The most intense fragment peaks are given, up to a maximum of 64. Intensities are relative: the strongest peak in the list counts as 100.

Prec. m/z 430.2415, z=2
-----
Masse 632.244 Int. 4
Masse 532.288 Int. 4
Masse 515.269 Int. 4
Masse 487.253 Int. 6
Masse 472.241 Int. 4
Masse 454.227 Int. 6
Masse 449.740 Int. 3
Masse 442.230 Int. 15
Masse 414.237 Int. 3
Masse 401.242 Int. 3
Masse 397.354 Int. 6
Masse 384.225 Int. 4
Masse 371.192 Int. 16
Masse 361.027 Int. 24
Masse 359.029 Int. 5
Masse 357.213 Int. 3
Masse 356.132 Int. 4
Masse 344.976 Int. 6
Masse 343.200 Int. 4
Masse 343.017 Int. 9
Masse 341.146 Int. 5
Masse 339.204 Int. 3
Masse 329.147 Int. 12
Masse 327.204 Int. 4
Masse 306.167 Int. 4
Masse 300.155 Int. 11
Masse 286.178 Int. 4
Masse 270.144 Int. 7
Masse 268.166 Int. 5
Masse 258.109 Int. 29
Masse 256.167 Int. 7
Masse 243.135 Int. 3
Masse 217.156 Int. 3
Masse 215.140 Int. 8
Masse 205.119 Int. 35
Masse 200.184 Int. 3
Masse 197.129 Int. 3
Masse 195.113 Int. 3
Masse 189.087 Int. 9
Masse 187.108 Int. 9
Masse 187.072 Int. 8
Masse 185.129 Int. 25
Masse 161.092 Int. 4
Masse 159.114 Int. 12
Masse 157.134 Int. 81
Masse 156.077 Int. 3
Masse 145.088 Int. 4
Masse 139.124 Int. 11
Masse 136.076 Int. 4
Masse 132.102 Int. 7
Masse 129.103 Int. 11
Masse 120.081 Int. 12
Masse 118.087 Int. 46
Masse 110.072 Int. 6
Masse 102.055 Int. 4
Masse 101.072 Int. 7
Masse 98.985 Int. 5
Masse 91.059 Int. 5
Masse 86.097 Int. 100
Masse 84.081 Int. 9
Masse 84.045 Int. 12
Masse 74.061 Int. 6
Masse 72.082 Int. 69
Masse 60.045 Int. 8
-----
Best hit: ALAAGMQVV
Assignment confidence: 0.99
Alternative assignments: nothing close
PTMs: none; Formula: C37H66N10O11S; Mass error: +6.0 ppm; Intensity explained: 48%; Bond coverage: 7 of 8; Source protein: Pseudouridine-5'-phosphatase (PUDP, Q08623); Order taken from the database: A1-L2
Fragment ions: 72.082 [Imm-V] | 84.045 [Imm-Q-NH3] | 86.097 [Imm-L/I] | 101.072 [Imm-Q] | 118.087 [y1] | 157.134 [a2] | 185.129 [b2] | 217.156 [y2] | 256.167 [b3] | 327.204 [b4] | 384.225 [b5] | 515.269 [b6]

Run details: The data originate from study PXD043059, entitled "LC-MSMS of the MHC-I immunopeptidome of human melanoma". Source species: Homo sapiens. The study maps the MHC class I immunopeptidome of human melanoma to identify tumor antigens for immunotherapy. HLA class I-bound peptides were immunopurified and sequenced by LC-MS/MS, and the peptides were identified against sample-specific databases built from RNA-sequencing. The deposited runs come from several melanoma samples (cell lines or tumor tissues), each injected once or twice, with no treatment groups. No protease was added before measurement. Measured on orbitrap.